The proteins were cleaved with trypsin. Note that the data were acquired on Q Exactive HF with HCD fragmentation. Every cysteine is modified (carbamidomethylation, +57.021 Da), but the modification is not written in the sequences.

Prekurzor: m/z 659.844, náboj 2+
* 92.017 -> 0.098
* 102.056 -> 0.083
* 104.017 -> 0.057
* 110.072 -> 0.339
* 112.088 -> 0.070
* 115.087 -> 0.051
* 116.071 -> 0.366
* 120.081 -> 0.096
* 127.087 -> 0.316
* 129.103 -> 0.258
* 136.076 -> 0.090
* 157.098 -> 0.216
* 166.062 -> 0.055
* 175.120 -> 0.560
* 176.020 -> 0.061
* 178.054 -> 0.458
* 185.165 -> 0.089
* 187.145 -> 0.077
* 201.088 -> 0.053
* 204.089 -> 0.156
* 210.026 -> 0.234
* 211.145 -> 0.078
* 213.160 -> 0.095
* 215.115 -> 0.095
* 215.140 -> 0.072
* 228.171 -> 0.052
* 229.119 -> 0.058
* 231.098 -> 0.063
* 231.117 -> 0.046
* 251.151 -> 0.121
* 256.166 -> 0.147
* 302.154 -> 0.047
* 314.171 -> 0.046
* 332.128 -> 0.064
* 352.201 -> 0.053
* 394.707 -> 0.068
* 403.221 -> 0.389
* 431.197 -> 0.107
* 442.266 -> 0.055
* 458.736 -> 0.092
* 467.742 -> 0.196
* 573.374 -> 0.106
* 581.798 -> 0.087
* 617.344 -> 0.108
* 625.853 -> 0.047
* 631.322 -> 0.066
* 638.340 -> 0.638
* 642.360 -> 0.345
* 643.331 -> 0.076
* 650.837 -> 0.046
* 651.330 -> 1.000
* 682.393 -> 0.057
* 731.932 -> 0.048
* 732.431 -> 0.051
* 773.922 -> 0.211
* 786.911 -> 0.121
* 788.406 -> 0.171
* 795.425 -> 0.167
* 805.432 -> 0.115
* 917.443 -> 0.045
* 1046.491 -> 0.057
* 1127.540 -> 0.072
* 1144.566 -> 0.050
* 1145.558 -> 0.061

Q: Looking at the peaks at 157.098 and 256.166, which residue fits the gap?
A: Taking the difference yields 99.068, in agreement with valine (V), residue mass 99.068.

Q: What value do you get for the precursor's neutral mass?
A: First m/z − 1.00728, then × 2: 1317.673 Da.

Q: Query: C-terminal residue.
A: R, arginine.

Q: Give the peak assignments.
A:
ion	m/z
y1 +R	175.120
y6	805.432
y6 2+	403.221
y7 2+ +E	467.742
y9 2+ +VE	581.798
b1 +[Carbamyl]-L	157.098
b2 +V	256.166
b9	1144.566
y6-NH3	788.406
y6-NH3 2+	394.707
y7-NH3	917.443
y7-H2O 2+	458.736
y8-NH3	1046.491
y9-NH3	1145.558
b9-NH3	1127.540
a1	129.103
a2	228.171
parent-H2O 2+	650.837
parent-NH3 2+	651.330
PVYRD internal	631.322
E immonium	102.056
R-NH3 immonium	112.088
Y immonium	136.076

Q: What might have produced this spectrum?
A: [Carbamyl]-LVEEPVYRDR
Probability correct: 0.85

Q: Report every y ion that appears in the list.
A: y1, y6, y7 and y9.

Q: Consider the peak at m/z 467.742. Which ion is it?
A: m/z 467.742: y7 2+, the last 7 residues (EPVYRDR), charge 2+.

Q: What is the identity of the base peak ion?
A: The m/z 651.330 peak is parent-NH3 2+, meaning the whole peptide after loss of ammonia.